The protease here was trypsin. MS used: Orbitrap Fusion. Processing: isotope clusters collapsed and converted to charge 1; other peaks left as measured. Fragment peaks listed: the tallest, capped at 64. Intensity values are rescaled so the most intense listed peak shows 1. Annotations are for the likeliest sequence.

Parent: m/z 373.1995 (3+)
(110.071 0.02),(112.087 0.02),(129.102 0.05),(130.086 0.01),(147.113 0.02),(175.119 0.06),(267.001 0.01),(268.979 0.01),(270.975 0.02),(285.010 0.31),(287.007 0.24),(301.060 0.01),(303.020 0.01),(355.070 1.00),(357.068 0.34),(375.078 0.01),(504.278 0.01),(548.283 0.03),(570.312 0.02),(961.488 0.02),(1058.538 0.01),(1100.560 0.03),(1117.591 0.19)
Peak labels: immonium R-NH3 112.09; y1 175.12; y4 548.28; b4 570.31; y7 961.49; parent 1117.59
Potential peptides:
1. RQERPFER [probable]
Molecular formula: C47H76N18O14
Calculated monoisotopic mass: 1116.5788 Da
Precursor error: -1.9 ppm
Matched intensity: 14%
Backbone bonds with an ion: 3 of 7
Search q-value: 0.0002